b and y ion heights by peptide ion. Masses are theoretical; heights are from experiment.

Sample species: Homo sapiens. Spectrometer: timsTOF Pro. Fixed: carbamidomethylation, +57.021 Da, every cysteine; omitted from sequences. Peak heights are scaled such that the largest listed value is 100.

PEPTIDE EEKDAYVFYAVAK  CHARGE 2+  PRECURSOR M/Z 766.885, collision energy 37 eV
<pre>
peak(317.2183, 46) y(3)+
peak(502.2144, 45) b(4)+
peak(551.3188, 33) y(5)+
peak(698.3872, 100) y(6)+
peak(736.3148, 60) b(6)+
peak(797.4556, 86) y(7)+
peak(835.3832, 26) b(7)+
peak(960.5189, 51) y(8)+
peak(982.4517, 24) b(8)+
peak(1031.5560, 37) y(9)+
peak(1146.5830, 10) y(10)+
peak(1216.5521, 29) b(10)+
peak(1315.6205, 17) b(11)+
peak(1386.6576, 15) b(12)+
</pre>

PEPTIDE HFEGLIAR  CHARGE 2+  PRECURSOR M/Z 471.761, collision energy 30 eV
<pre>
peak(285.1346, 36) b(2)+
peak(359.2401, 28) y(3)+
peak(471.1987, 40) b(4)+
peak(472.3242, 50) y(4)+
peak(529.3456, 57) y(5)+
peak(658.3882, 92) y(6)+
peak(805.4567, 100) y(7)+
</pre>

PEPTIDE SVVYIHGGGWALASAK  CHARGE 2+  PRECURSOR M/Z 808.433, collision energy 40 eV
<pre>
peak(286.1761, 100) b(3)+
peak(376.2191, 81) y(4)+
peak(449.2395, 31) b(4)+
peak(489.3031, 33) y(5)+
peak(560.3402, 25) y(6)+
peak(699.3824, 35) b(6)+
peak(746.4196, 39) y(7)+
peak(756.4039, 20) b(7)+
peak(803.4410, 37) y(8)+
peak(860.4625, 31) y(9)+
peak(917.4839, 53) y(10)+
peak(1054.5428, 39) y(11)+
peak(1056.5261, 8) b(10)+
peak(1167.6270, 32) y(12)+
peak(1330.6903, 11) y(13)+
peak(1398.7164, 8) b(14)+
</pre>

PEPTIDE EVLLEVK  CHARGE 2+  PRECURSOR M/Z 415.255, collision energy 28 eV
<pre>
peak(246.1812, 100) y(2)+
peak(342.2024, 34) b(3)+
peak(375.2238, 42) y(3)+
peak(455.2864, 50) b(4)+
peak(488.3079, 39) y(4)+
peak(601.3920, 40) y(5)+
peak(700.4603, 24) y(6)+
</pre>

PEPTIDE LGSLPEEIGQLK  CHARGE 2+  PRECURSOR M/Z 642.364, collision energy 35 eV
<pre>
peak(258.1448, 100) b(3)+
peak(558.3610, 85) y(5)+
peak(687.4036, 89) y(6)+
peak(816.4462, 68) y(7)+
peak(896.4724, 82) b(9)+
peak(913.4989, 39) y(8)+
peak(1024.5310, 55) b(10)+
peak(1113.6150, 38) y(10)+
peak(1170.6365, 8) y(11)+
</pre>

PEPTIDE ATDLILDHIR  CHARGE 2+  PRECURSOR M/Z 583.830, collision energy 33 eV
<pre>
peak(288.1190, 24) b(3)+
peak(288.2030, 38) y(2)+
peak(401.2031, 29) b(4)+
peak(425.2619, 44) y(3)+
peak(514.2872, 29) b(5)+
peak(540.2889, 44) y(4)+
peak(653.3729, 100) y(5)+
peak(766.4570, 50) y(6)+
peak(879.4570, 28) b(8)+
peak(879.5411, 26) y(7)+
peak(994.5680, 27) y(8)+
peak(1095.6157, 25) y(9)+
</pre>

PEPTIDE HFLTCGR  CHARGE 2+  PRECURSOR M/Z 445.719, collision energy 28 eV
<pre>
peak(285.1346, 25) b(2)+
peak(392.1711, 41) y(3)+
peak(398.2187, 61) b(3)+
peak(493.2188, 70) y(4)+
peak(606.3028, 100) y(5)+
peak(753.3712, 73) y(6)+
</pre>

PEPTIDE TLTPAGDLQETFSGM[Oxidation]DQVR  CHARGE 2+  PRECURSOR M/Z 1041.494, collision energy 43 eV
<pre>
peak(215.1390, 79) b(2)+
peak(316.1867, 100) b(3)+
peak(402.2459, 56) y(3)+
peak(517.2729, 64) y(4)+
peak(656.3250, 55) b(7)+
peak(721.3298, 54) y(6)+
peak(769.4091, 67) b(8)+
peak(808.3618, 44) y(7)+
peak(897.4677, 48) b(9)+
peak(955.4302, 60) y(8)+
peak(1026.5103, 48) b(10)+
peak(1056.4779, 42) y(9)+
peak(1185.5205, 46) y(10)+
peak(1313.5791, 46) y(11)+
peak(1426.6631, 54) y(12)+
</pre>